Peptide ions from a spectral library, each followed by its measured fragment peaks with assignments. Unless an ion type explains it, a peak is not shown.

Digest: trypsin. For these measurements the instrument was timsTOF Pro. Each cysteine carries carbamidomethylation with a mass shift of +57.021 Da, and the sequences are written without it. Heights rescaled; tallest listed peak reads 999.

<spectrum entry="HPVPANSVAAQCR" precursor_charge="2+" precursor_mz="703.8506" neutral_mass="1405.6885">
<x>1406.691 1073.511 1172.579 316.175 334.185 635.320 1269.634 605.278 905.423 235.118 791.383 976.459 540.279</x>
<rel>999 558 133 120 68 62 55 45 44 43 39 30 13</rel>
<ann>"p" "y10" "y11" "b3-H2O" "b3" "y12^2" "y12" "y5" "y8" "b2" "y7" "y9" "internal-PANSVA"</ann>
</spectrum>
Confidence in the match: 0.99

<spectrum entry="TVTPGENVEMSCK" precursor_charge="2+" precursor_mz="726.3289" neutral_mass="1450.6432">
<x>1150.481 1251.530 1053.426 1233.515 867.365 654.254 525.217 753.321 567.237 302.168 394.174 497.229</x>
<rel>999 679 141 87 81 79 51 32 31 20 19 12</rel>
<ann>"y10" "y11" "y9" "y11-H2O" "y7" "y5" "y4" "y6" "y10-NH3^2" "b3" "y3" "internal-PGENV"</ann>
</spectrum>
Confidence in the match: 0.99

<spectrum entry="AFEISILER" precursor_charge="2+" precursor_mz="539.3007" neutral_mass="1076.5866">
<x>730.442 617.358 859.486 841.472 530.328 219.111 314.204 286.149 417.241 712.430 400.218 348.155 600.326</x>
<rel>999 940 665 180 169 57 43 42 40 33 27 17 15</rel>
<ann>"y6" "y5" "y7" "y7-H2O" "y4" "b2" "internal-ISI" "y2-H2O" "y3" "y6-H2O" "y3-NH3" "b3" "y5-NH3"</ann>
</spectrum>
Confidence in the match: 0.99

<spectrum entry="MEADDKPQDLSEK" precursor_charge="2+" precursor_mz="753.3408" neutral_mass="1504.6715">
<x>1505.675 816.409 1245.590 744.332 447.157 688.319 363.185 1059.537 687.820 562.180 690.277 944.512</x>
<rel>999 121 97 39 37 30 26 22 21 16 15 11</rel>
<ann>"p" "y7" "y11" "p-H2O^2" "b4" "y12^2+i" "y3" "y9" "y12^2" "b5" "b6" "y8"</ann>
</spectrum>
Confidence in the match: 0.99

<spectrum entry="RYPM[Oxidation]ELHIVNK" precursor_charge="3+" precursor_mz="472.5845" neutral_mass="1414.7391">
<x>806.384 742.387 564.257 693.301 629.305 778.386 665.307 320.168 943.451 360.222 879.445 261.152 350.218 463.219 675.286 343.195</x>
<rel>999 926 718 693 640 460 318 209 174 166 160 148 146 140 134 122</rel>
<ann>"b6" "b6-CH4SO" "b4" "b5" "b5-CH4SO" "a6" "a5" "b2" "b7" "y3" "b7-CH4SO" "y2" "internal-HIV" "b7-H2O^2" "b5-H2O" "y3-NH3"</ann>
</spectrum>
Confidence in the match: 0.98

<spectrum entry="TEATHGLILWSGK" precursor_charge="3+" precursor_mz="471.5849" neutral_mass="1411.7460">
<x>590.322 477.244 703.410 597.258 873.520 656.347 308.170 291.160 579.248 710.346 805.421 936.504</x>
<rel>999 813 730 711 583 474 429 333 314 282 282 275</rel>
<ann>"y5" "y4" "y6" "b6" "y8" "y12^2" "internal-HGL" "y3" "b6-H2O" "b7" "b8-H2O" "b9"</ann>
</spectrum>
Confidence in the match: 0.90